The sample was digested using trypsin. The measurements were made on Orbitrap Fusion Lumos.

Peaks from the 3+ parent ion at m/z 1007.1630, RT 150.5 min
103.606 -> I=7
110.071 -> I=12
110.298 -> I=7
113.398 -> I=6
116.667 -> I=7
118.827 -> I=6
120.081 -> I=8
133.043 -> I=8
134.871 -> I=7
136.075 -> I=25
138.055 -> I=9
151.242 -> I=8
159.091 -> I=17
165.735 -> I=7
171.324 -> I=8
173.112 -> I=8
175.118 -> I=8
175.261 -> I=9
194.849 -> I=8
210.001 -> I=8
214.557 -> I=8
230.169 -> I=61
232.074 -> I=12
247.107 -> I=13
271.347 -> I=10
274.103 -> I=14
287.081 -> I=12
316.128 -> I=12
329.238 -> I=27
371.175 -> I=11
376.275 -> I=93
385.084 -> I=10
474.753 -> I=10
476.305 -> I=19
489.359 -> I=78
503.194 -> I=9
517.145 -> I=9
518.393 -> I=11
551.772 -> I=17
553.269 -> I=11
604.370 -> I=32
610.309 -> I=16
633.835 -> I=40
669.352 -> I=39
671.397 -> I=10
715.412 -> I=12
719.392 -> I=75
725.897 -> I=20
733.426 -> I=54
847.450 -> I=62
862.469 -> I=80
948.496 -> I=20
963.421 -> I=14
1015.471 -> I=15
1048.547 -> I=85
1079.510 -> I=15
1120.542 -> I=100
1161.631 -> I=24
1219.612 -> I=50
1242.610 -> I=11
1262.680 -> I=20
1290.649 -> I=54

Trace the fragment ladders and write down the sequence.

From precursor m/z 1007.1630 and charge 3+, the neutral mass comes to 3018.467 Da.

For the y series, read from the C-terminus and start from water plus a proton (19.018):
y1 376.275: +357.257 = K(+229.16)
y2 489.359: +113.084 = L/I
y4 733.426: +244.067 = tentatively D + E, order unknown
y5 862.469: +129.043 = E
y6 1048.547: +186.078 = W
y7 1161.631: +113.084 = L/I
y8 1262.680: +101.049 = T
Delta mass, final y ion to intact peptide (MH+): 1756.79 = a gap (residues unknown)

b series, N-terminal residue first, counted from a proton (1.007):
b1 329.238: +328.231 = V with the terminal +229.16
b2 476.305: +147.067 = F
b3 604.370: +128.065 = Q
b4 719.392: +115.022 = perhaps D
b5 847.450: +128.058 = Q
b6 948.496: +101.046 = T
b8 1120.542: +172.046 = tentatively D + G, order unknown
b9 1219.612: +99.070 = V
b10 1290.649: +71.037 = A

From b 1290.649, y 1262.680 and the neutral mass: 467.15 = a gap (residues unknown)

Sequence with mass gaps: (tmt)-VFQ[gap 115.022]QT[gap 172.046]VA[gap 467.15]TLWE[gap 244.067]LK(tmt). L stands for leucine or isoleucine, which have the same mass.

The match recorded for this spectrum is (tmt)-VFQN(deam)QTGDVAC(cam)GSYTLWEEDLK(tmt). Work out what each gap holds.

115.022 = N(deam) (calculated 115.027)
172.046 = GD (calculated 172.048)
467.15 = C(cam)GSY (calculated 467.147)
244.067 = ED (calculated 244.070)
Total: 3018.469 Da calculated, 3018.467 Da from the precursor.

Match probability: 98%
Peaks accounted for:
| m/z | ion |
|---|---|
| 376.275 | y1 |
| 489.359 | y2 |
| 733.426 | y4 |
| 862.469 | y5 |
| 1048.547 | y6 |
| 1161.631 | y7 |
| 1262.680 | y8 |
| 329.238 | b1 |
| 476.305 | b2 |
| 604.370 | b3 |
| 719.392 | b4 |
| 847.450 | b5 |
| 948.496 | b6 |
| 1120.542 | b8 |
| 1219.612 | b9 |
| 1290.649 | b10 |
| 715.412 | y4-H2O |
| 232.074 | AC(cam) internal |
| 274.103 | TGD internal |
| 316.128 | WE internal |
| 120.081 | imm F |
| 133.043 | imm C(cam) |
| 136.075 | imm Y |
| 159.091 | imm W |
| 230.169 | tag ion |